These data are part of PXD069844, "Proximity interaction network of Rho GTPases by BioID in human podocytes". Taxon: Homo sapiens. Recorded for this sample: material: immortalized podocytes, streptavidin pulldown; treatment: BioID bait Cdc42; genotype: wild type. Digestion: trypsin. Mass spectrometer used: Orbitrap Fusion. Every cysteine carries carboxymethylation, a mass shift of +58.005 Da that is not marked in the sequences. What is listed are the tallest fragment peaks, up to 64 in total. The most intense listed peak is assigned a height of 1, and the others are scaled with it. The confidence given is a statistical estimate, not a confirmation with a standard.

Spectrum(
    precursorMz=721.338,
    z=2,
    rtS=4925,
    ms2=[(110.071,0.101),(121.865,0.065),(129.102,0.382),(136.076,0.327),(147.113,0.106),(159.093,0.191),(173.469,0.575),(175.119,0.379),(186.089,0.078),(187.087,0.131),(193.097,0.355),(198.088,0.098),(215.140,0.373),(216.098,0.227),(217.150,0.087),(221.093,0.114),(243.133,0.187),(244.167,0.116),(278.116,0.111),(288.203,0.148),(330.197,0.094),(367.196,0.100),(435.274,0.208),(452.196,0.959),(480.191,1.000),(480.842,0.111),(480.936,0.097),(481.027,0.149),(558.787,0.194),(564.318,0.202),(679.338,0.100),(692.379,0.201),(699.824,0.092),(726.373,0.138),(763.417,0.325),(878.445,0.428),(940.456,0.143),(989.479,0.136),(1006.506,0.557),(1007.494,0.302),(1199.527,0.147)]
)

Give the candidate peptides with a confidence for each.
GYSQQDAQEFLR (confidence 0.99)

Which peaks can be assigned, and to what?
136.08 (immonium Y), 175.12 (y1), 193.10 (a2), 221.09 (b2), 288.20 (y2), 435.27 (y3), 558.79 (y9-H2O^2), 564.32 (y4), 692.38 (y5), 763.42 (y6), 878.45 (y7), 989.48 (y8-NH3), 1006.51 (y8)